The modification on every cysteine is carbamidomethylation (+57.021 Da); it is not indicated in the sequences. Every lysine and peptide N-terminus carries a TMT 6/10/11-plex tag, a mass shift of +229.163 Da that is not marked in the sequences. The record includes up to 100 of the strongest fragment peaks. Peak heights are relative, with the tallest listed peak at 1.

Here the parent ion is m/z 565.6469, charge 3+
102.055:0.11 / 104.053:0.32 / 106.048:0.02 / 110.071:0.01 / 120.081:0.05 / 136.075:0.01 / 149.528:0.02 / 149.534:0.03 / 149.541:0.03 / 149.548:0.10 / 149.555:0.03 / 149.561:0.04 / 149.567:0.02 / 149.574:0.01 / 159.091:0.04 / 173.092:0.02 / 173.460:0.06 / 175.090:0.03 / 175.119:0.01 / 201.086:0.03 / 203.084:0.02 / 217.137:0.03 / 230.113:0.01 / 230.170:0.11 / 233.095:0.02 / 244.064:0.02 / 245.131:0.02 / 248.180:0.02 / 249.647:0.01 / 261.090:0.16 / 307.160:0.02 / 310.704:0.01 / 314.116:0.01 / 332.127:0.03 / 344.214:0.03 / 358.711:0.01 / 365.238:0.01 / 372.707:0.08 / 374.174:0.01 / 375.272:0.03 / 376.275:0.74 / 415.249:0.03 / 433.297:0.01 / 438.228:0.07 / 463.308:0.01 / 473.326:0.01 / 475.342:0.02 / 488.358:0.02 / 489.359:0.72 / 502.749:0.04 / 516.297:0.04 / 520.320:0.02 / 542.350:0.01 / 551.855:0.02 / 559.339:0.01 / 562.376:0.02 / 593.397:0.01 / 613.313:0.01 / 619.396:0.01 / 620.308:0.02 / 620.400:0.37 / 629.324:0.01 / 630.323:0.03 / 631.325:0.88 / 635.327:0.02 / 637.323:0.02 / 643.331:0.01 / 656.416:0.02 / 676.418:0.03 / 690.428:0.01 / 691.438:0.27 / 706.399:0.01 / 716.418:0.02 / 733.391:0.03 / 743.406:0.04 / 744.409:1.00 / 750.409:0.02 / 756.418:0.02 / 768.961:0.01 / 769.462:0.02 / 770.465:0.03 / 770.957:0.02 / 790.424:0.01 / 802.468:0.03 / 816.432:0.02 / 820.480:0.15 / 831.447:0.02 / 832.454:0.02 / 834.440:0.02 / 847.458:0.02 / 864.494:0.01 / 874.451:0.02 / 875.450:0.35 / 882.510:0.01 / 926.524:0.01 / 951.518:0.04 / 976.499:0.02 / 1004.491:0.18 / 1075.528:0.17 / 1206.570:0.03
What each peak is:
y1 376.275
y2 489.359
y3 620.400
y3^2 310.704
y4 691.438
y5 820.480
y6 951.518
b1 344.214
b2 415.249
b3 516.297
b4 631.325
b5 744.409
b6 875.450
b7 1004.491
b8 1075.528
b9 1206.570
y5-18 802.468
b4-18 613.313
a5 716.418
a6 847.458
a7 976.499
AT internal 173.092
AM-28 internal 175.090
EA internal 201.086
AM internal 203.084
IM-28 internal 217.137
ME-28 internal 233.095
IM internal 245.131
ME internal 261.090
MEA-18 internal 314.116
MEA internal 332.127
IME internal 374.174
immonium E 102.055
immonium M 104.053
cleaved tag 230.170
ID: NATDIMEAMLK (confidence 99%)
Molecular formula: C67[13C]8H129N15[15N]2O22S2 | Monoisotopic mass: 1693.9149 Da | Precursor mass error: +2.4 ppm | Intensity explained: 80% | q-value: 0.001 | Species: Homo sapiens | Precursor neutral mass: 1693.919 Da | Termini: one end was not made by the enzyme

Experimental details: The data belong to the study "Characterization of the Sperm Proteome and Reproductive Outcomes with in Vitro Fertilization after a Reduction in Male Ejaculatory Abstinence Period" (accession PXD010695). The sample was prepared from Homo sapiens. Sample conditions: material: sperm from semen; clinical group: normal. Peptides were produced with trypsin as the protease. Acquisition: HCD on Orbitrap Fusion.